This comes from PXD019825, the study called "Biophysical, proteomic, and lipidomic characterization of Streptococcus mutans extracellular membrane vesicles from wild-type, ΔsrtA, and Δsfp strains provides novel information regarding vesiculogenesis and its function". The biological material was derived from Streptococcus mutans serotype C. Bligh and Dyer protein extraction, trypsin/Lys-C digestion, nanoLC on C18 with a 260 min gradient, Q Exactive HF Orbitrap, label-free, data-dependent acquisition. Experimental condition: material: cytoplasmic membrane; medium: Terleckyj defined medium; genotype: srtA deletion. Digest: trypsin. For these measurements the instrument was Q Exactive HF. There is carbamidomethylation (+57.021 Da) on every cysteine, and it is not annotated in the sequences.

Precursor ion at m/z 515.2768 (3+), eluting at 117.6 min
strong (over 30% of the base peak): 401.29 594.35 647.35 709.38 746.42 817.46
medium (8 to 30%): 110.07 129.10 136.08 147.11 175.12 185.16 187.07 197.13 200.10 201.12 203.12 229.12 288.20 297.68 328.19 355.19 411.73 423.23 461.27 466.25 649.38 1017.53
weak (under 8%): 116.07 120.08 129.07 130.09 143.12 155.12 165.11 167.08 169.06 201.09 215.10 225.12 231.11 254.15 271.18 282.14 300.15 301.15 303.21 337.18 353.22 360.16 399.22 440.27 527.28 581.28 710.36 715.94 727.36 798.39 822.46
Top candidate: VDLAQAEAVMDLIR
Probability: 99%
PTMs: none; Share of listed intensity explained: 39%; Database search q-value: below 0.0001; Species: Streptococcus mutans; Order taken from the database: V1-D2, A6-E7, M10-D11
Interpreted peaks: 175.12 = y1; 215.10 = b2; 271.18 = y2-NH3; 288.20 = y2; 328.19 = b3; 360.16 = internal-MDL; 399.22 = b4; 401.29 = y3; 527.28 = b5; 647.35 = y5; 727.36 = b7; 746.42 = y6; 798.39 = b8; 817.46 = y7; 1017.53 = y9
Apparently also in the isolation window: EGLMTTIHAYTGDQMVLDGPHRK/5 at m/z 514.86, with 147.11 = y1; 187.07 = b2; 300.15 = b3; 303.21 = y2; 440.27 = y3; 594.35 = y5; 709.38 = y6; 822.46 = y7